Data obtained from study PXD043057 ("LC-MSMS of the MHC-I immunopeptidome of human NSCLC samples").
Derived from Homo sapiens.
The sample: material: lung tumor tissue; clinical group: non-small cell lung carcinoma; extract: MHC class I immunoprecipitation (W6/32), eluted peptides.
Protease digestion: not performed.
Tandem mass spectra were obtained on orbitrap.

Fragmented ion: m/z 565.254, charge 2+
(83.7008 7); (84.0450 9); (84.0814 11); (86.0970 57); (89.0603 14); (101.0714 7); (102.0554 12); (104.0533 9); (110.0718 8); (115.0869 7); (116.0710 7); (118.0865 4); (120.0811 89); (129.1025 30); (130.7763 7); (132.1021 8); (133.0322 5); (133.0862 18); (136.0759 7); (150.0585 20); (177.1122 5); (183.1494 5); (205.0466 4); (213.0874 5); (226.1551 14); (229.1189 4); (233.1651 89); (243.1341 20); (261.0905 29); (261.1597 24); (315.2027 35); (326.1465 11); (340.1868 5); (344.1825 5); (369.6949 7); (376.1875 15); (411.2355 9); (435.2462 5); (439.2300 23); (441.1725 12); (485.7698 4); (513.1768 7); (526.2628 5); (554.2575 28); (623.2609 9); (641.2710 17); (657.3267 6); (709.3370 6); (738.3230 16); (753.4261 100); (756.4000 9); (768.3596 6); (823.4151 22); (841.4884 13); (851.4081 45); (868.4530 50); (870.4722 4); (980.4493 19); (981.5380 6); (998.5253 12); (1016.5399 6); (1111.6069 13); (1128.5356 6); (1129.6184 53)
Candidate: KHMEDPLEM
Conf.: 99%
Modifications: none
Bonds covered: 4 of 8
Protein match: Cytoglobin (CYGB, Q8WWM9)
Location: 64-72
Annotation: {"150.0585": "y1", "641.2710": "b5", "738.3230": "b6", "851.4081": "b7", "980.4493": "b8", "261.0905": "y2-H2O", "623.2609": "b5-H2O", "823.4151": "a7", "340.1868": "int. PLE", "513.1768": "int. HMED", "84.0450": "immonium E-H2O", "84.0814": "immonium K-NH3", "86.0970": "immonium L/I", "102.0554": "immonium E", "104.0533": "immonium M", "110.0718": "immonium H"}
Likely co-fragmented peptide: FLDPNNIPKA/2 at m/z 564.81, with b2 261.1597, y3 315.2027, b3 376.1875, y7 753.4261, y8 868.4530, y9 981.5380